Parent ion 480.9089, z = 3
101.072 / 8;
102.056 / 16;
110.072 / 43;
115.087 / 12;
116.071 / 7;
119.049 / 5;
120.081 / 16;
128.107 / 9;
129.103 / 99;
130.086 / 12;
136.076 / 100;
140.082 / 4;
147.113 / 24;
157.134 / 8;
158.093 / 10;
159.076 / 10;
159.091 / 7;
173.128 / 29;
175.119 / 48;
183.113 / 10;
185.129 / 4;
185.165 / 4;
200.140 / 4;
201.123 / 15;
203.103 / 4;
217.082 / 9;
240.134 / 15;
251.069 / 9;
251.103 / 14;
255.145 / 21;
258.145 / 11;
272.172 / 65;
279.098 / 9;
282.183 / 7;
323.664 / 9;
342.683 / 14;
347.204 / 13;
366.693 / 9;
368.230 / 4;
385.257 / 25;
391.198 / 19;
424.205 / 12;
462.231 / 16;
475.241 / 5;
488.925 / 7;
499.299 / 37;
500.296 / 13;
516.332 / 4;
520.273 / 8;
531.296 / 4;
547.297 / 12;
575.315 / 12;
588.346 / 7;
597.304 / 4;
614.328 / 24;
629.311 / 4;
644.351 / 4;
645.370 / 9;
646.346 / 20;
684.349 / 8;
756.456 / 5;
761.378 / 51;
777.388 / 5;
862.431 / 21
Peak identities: 136.076 (imm. Y) | 272.172 (y2) | 175.119 (y1) | 499.299 (y4) | 385.257 (y3) | 614.328 (y5) | 255.145 (y2-17) | 102.056 (a1) | 240.134 (b2-18) | 258.145 (b2) | 158.093 (y1-17) | 323.664 (b5-18(2+)) | 777.388 (y6) | 368.230 (b3-18) | 597.304 (y5-17) | 531.296 (b4-18)
Likeliest peptide: EKKYDYDNLPR
Estimated confidence: 0.99
PTMs: none
Chemical formula: C64H97N17O21
Monoisotopic mass: 1439.7045 Da
Error: +0.3 ppm
Intensity explained: 38%
Species: Homo sapiens
Measured neutral mass: 1439.705 Da
Order not fixed by the main ion series: E1-K2, K3-D5

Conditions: Biological source: Homo sapiens. Conditions of this sample: material: colon mucosa biopsy (sigmoid); clinical group: healthy control; method: nanoLC C18, Q Exactive Plus, positive DDA, label-free. Digestion: trypsin. MS/MS fragmentation: HCD.